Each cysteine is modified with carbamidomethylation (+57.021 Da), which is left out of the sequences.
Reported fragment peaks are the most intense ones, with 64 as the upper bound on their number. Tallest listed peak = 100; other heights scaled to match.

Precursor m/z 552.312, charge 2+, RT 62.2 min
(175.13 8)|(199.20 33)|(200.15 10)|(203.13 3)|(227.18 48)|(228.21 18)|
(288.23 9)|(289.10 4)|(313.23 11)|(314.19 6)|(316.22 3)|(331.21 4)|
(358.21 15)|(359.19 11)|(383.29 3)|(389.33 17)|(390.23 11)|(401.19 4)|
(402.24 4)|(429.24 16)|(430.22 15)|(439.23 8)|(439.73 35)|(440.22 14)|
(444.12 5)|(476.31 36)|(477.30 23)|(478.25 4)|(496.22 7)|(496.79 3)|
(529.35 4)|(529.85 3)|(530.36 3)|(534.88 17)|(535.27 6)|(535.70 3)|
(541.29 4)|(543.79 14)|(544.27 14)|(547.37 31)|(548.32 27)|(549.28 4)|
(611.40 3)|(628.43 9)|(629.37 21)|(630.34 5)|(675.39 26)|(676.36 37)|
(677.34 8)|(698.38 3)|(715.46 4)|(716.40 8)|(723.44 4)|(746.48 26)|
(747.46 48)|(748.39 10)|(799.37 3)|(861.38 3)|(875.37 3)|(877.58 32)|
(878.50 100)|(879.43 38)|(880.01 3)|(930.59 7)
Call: LLMAQASTLR
Match probability: 0.99
Modified residues: none | Matched intensity: 36% | Cleavages seen: 8 of 9 | Source protein: Acetyl-CoA carboxylase (AB1Y20_014521, A0AB34IBJ9) | Position in protein: 1214-1223 | Protein's organism: Prymnesium parvum | Neutral mass: 1102.609 Da | Residues whose order the peaks leave open: none
What each peak is:
(175.13 8) y1|(199.20 33) a2|(200.15 10) ?|(203.13 3) ?|(227.18 48) b2|(228.21 18) ?|
(288.23 9) y2|(289.10 4) ?|(313.23 11) ?|(314.19 6) ?|(316.22 3) ?|(331.21 4) ?|
(358.21 15) b3|(359.19 11) ?|(383.29 3) ?|(389.33 17) y3|(390.23 11) ?|(401.19 4) a4|
(402.24 4) ?|(429.24 16) b4|(430.22 15) ?|(439.23 8) y8^2+|(439.73 35) ?|(440.22 14) ?|
(444.12 5) ?|(476.31 36) y4|(477.30 23) ?|(478.25 4) ?|(496.22 7) ?|(496.79 3) ?|
(529.35 4) ?|(529.85 3) ?|(530.36 3) ?|(534.88 17) ?|(535.27 6) ?|(535.70 3) ?|
(541.29 4) ?|(543.79 14) ?|(544.27 14) ?|(547.37 31) y5|(548.32 27) ?|(549.28 4) ?|
(611.40 3) b6-NH3|(628.43 9) b6|(629.37 21) ?|(630.34 5) ?|(675.39 26) y6|(676.36 37) ?|
(677.34 8) ?|(698.38 3) b7-NH3|(715.46 4) b7|(716.40 8) ?|(723.44 4) ?|(746.48 26) y7|
(747.46 48) ?|(748.39 10) ?|(799.37 3) b8-NH3|(861.38 3) ?|(875.37 3) ?|(877.58 32) y8|
(878.50 100) ?|(879.43 38) ?|(880.01 3) ?|(930.59 7) ?

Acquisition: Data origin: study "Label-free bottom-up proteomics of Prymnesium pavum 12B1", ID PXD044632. organism=Prymnesium parvum. Experimental condition: strain: 12B1; material: lyophilized cell pellet; extract: tryptic peptides (urea/SDS lysate). Cleaved with trypsin. Tandem mass spectra were obtained on Orbitrap Fusion by means of CID fragmentation. MS2 resolution: low (0.5 m/z tolerance).